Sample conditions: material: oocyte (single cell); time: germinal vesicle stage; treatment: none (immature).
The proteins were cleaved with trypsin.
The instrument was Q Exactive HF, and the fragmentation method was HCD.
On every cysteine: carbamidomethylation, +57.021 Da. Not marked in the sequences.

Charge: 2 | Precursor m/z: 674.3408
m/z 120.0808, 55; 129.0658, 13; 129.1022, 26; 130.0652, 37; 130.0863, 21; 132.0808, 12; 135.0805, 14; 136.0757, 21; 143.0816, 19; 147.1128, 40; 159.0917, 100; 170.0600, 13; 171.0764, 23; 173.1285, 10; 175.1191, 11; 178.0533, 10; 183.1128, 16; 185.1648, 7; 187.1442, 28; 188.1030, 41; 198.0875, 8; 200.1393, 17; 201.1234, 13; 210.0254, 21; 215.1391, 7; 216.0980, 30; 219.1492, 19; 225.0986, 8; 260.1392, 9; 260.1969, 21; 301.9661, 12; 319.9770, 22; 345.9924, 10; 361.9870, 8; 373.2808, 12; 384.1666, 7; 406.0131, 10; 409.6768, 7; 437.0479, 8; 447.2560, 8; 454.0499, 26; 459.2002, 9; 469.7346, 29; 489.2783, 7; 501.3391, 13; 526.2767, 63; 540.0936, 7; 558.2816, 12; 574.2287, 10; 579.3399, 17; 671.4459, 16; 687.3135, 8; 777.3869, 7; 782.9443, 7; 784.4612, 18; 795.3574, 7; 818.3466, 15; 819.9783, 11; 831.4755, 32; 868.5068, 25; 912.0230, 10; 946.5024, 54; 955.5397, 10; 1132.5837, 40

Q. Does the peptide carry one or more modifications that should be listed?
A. Negative.

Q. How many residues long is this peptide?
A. Length: 11 residues.

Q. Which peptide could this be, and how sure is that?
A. {"NTWDCGLQILK": 0.99}

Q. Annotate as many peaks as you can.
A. y1 (147.1128), y2 (260.1969), y3 (373.2808), y4 (501.3391), y6 (671.4459), y7 (831.4755), y8 (946.5024), y9 (1132.5837), b2 (216.0980), y1-H2O (129.1022), y1-NH3 (130.0863), y9-NH3 2+ (558.2816), b2-H2O (198.0875), b3-H2O (384.1666), a2 (188.1030), internal CGLQ (459.2002), immonium W (159.0917)

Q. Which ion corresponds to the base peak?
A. Ion: immonium W. m/z: 159.0917. Corresponds to the immonium ion of tryptophan.

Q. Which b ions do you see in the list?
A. b2.

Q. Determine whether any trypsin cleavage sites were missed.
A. No, none.

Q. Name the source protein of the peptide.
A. Tricarboxylate transport protein, mitochondrial (SLC25A1, P53007), residues 258 to 268.